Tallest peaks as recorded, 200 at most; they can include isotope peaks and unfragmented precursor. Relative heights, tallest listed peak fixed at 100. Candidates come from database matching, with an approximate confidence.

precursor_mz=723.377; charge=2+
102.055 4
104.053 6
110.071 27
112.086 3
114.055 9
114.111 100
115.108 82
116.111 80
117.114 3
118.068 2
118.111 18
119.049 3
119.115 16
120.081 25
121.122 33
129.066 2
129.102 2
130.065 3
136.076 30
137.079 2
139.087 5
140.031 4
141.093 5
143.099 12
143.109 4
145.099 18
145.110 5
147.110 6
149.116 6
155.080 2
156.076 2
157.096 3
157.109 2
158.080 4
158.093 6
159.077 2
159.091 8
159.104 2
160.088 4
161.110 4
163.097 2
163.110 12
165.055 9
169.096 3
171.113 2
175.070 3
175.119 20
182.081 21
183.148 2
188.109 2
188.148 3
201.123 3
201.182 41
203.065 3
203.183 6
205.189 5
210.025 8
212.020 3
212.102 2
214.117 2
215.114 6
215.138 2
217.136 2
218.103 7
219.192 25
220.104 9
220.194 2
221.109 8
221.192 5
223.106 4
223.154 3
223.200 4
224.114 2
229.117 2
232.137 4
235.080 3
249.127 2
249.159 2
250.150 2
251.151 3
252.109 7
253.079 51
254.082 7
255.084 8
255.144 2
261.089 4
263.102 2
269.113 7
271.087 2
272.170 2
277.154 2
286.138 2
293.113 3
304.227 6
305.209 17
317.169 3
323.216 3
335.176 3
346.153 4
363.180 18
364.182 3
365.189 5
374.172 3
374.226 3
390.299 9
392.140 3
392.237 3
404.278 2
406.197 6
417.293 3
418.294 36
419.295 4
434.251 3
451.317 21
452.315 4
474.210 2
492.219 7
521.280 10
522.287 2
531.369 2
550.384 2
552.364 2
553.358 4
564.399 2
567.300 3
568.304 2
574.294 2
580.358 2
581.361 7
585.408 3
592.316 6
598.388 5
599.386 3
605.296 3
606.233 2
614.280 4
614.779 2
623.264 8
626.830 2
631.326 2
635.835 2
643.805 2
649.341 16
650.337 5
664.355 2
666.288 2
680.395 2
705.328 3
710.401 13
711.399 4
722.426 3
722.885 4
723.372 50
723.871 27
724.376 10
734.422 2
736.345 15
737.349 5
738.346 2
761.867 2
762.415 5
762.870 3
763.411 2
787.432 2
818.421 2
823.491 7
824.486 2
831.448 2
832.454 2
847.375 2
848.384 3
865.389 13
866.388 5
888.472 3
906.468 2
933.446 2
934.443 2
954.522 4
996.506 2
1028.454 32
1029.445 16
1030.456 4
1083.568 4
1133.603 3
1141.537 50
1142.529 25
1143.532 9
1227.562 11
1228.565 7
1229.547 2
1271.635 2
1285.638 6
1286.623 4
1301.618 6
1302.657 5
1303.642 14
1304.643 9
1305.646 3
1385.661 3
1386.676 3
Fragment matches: 114.111 = reporter ion | 115.108 = reporter ion | 116.111 = reporter ion | 723.372 = parent^2+ | 418.294 = b1 | 121.122 = reporter ion | 1028.454 = y8 | 136.076 = immonium Y | 723.871 = parent^2+ isotope | 175.119 = y1 | 118.111 = reporter ion | 363.180 = y3 | 119.115 = reporter ion | 736.345 = y6 | 865.389 = y7 | 710.401 = b3 | 724.376 = parent^2+ 2nd isotope | 390.299 = a1 | 623.264 = y5 | 581.361 = b2 | 823.491 = b4 | 492.219 = y4 | 158.093 = y1-NH3 | 406.197 = internal YEI | 104.053 = immonium M | 215.114 = y2-NH3 | 866.388 = y7 isotope | 737.349 = y6 isotope | 1083.568 = b6 | 232.137 = y2 | 102.055 = immonium E | 346.153 = y3-NH3 | 553.358 = a2 | 419.295 = b1 isotope | 954.522 = b5 | 711.399 = b3 isotope | 112.086 = immonium R-NH3 | 117.114 = reporter ion | 364.182 = y3 isotope | 374.172 = internal EIM | 847.375 = y7-H2O | 137.079 = immonium Y isotope | 157.109 = y1-H2O | 1271.635 = b8 | 474.210 = y4-H2O | 606.233 = y5-NH3 | 738.346 = y6 2nd isotope
Assignment: (itraq8)-LYEIMEMGR, 99%
Modified residues: an iTRAQ 8-plex tag on the N-terminus
Formula: C56[13C]7H104N15[15N]O18S2
Bond coverage: 8 of 8
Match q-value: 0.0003
Protein match: RNA helicase (C7M84_012275, A0A3R7M0D8)
Residues: 195-203
Organism: Penaeus vannamei

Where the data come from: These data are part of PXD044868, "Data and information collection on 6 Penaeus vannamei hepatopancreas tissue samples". The biological source of the sample is Penaeus vannamei. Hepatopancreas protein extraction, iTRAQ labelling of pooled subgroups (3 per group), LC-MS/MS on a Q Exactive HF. The proteins had been digested by trypsin. Instrument: Q Exactive HF.